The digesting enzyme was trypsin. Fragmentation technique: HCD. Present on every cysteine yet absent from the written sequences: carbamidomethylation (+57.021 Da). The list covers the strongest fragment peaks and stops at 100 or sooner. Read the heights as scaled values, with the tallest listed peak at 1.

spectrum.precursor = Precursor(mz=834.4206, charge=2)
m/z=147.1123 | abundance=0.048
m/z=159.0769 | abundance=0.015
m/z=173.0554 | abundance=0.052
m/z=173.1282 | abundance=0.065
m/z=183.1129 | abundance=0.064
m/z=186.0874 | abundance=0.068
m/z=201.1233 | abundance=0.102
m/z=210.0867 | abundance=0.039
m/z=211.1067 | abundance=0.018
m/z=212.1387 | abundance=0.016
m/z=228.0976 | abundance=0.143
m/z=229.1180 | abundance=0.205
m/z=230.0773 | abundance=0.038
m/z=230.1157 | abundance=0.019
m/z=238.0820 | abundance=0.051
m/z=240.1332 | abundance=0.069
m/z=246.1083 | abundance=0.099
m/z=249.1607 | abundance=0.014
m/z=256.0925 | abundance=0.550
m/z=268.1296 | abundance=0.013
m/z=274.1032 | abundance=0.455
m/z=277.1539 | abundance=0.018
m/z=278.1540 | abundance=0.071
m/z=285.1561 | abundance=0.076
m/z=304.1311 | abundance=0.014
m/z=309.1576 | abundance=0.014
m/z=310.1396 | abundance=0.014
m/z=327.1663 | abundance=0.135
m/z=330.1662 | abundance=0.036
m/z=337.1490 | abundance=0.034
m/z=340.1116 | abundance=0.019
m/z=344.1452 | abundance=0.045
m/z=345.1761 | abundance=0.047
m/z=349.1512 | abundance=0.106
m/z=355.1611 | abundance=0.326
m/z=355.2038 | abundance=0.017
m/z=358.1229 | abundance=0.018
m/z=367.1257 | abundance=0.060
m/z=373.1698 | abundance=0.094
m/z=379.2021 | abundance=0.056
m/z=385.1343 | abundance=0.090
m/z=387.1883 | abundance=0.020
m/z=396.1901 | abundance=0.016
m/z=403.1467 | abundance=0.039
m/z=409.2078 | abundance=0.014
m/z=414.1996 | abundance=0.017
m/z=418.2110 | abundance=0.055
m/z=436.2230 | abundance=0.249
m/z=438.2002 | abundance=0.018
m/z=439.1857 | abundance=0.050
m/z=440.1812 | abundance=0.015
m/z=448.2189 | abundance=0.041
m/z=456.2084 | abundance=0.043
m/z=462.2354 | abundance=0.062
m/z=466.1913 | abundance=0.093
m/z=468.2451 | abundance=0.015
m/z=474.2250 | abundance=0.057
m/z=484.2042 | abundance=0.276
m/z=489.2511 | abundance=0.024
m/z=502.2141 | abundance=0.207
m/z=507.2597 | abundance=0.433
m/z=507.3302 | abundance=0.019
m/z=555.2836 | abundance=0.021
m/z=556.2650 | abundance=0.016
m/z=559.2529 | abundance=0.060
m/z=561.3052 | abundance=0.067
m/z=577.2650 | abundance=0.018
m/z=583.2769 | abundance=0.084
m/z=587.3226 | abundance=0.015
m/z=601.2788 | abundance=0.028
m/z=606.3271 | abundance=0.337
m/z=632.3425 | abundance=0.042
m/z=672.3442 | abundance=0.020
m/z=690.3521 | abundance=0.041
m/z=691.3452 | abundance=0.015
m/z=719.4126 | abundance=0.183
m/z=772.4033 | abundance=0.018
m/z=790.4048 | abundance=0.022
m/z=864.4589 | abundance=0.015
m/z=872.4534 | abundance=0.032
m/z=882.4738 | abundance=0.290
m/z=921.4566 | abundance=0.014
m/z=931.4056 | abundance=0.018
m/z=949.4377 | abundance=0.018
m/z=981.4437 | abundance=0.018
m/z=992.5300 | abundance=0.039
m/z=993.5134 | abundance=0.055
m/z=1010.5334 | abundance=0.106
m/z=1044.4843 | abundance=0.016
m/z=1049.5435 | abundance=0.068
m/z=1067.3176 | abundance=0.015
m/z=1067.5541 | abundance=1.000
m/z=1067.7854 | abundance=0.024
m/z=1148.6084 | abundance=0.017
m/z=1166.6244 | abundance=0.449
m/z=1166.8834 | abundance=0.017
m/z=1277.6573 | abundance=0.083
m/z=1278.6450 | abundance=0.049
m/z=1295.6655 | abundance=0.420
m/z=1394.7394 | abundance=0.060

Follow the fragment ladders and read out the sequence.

Precursor m/z 834.4206, charge 2+, neutral mass 1666.827 Da.

y series, read from the C-terminus, starting from water plus a proton (19.018):
y1 147.1123: +128.0945 = K
y2 278.1540: +131.0417 = M
y3 379.2021: +101.0481 = T
y4 436.2230: +57.0209 = G
y5 507.2597: +71.0367 = A
y6 606.3271: +99.0674 = V
y7 719.4126: +113.0855 = L/I
y8 882.4738: +163.0612 = Y
y9 1010.5334: +128.0596 = Q
y10 1067.5541: +57.0207 = G
y11 1166.6244: +99.0703 = V
y12 1295.6655: +129.0411 = E
y13 1394.7394: +99.0739 = V
The last y ion falls 273.09 short of MH+, which corresponds to a mass that would fit S + W

b ions read from the N-terminal end; the starting point is a proton (1.007):
b2 173.0554: +172.0481 = a mass that would fit D + G
b3 274.1032: +101.0478 = T
b4 373.1698: +99.0666 = V
b5 502.2141: +129.0443 = E
b6 601.2788: +99.0647 = V

Putting the steps together: <gap 172.0481>TVEVGQYLVAGTMK. This is not a full sequence. L = Leu or Ile.

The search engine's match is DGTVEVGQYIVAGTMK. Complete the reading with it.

172.0481 = DG (calculated 172.048)
Peptide mass: 1666.824 Da (calculated).

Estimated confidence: confident
Peak identities: 147.11 -> y1, 159.08 -> GT internal, 173.06 -> b2, 173.13 -> TV-CO internal, 183.11 -> TV-H2O internal, 186.09 -> GQ internal, 201.12 -> TV internal, 211.11 -> VE-H2O internal, 229.12 -> VE internal, 230.12 -> AGT internal, 246.11 -> a3, 249.16 -> YI-CO internal, 256.09 -> b3-H2O, 274.10 -> b3, 277.15 -> YI internal, 278.15 -> y2, 285.16 -> VGQ internal, 330.17 -> TVE internal, 345.18 -> a4, 349.15 -> GQY internal, 355.16 -> b4-H2O, 373.17 -> b4, 379.20 -> y3, 387.19 -> GTVE internal, 414.20 -> EVGQ internal, 418.21 -> y4-H2O, 436.22 -> y4, 448.22 -> VGQY internal, 462.24 -> GQYI internal, 484.20 -> b5-H2O, 489.25 -> y5-H2O, 502.21 -> b5, 507.26 -> y5, 583.28 -> b6-H2O, 601.28 -> b6, 606.33 -> y6, 719.41 -> y7, 864.46 -> y8-H2O, 882.47 -> y8, 992.53 -> y9-H2O, 993.51 -> y9-NH3, 1010.53 -> y9, 1049.54 -> y10-H2O, 1067.55 -> y10, 1148.61 -> y11-H2O, 1166.62 -> y11, 1277.66 -> y12-H2O, 1278.65 -> y12-NH3, 1295.67 -> y12, 1394.74 -> y13